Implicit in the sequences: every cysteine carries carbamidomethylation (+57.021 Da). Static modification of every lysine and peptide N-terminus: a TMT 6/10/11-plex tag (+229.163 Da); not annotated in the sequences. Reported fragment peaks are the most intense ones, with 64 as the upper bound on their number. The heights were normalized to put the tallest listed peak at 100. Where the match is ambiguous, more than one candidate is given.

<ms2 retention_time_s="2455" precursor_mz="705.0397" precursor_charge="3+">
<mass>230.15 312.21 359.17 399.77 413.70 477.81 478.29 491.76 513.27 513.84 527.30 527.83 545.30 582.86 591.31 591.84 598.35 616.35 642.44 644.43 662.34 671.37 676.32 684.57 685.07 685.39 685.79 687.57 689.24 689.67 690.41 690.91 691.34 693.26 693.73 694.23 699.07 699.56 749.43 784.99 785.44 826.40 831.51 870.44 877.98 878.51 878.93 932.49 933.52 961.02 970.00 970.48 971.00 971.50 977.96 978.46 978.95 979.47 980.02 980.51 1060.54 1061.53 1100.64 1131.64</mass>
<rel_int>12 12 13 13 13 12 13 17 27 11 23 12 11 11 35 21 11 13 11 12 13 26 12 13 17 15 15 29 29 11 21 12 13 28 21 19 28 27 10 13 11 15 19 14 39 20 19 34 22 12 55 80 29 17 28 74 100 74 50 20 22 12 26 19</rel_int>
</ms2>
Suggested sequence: EWGSHAQTSQIQSIRR - 90%
Modifications: only the fixed ones
Molecular formula: C87[13C]4H146N29[15N]O28
Precursor error: -2.6 ppm
Bond coverage: 5 of 15
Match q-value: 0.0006
Neutral mass: 2112.097 Da
Order not fixed by the main ion series: G3-S4, A6-R15
Marked peaks: 970.48 [b15(2+)], 877.98 [y15(2+)], 689.24 [b4], 513.27 [b7(2+) or y4-H2O], 671.37 [b10(2+) or b4-H2O], 527.30 [b2-H2O], 826.40 [b5], 413.70 [b5(2+)], 359.17 [b1], 784.99 [y14(2+)], 644.43 [y11(2+)], 545.30 [b2]

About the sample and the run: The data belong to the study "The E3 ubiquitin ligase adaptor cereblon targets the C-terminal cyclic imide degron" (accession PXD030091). Species listed for the study: Homo sapiens and Bos taurus. The digest was prepared with trypsin. Instrument: Orbitrap Fusion Lumos (fragmentation by CID). The fragment scans are low resolution (about ±0.5 m/z).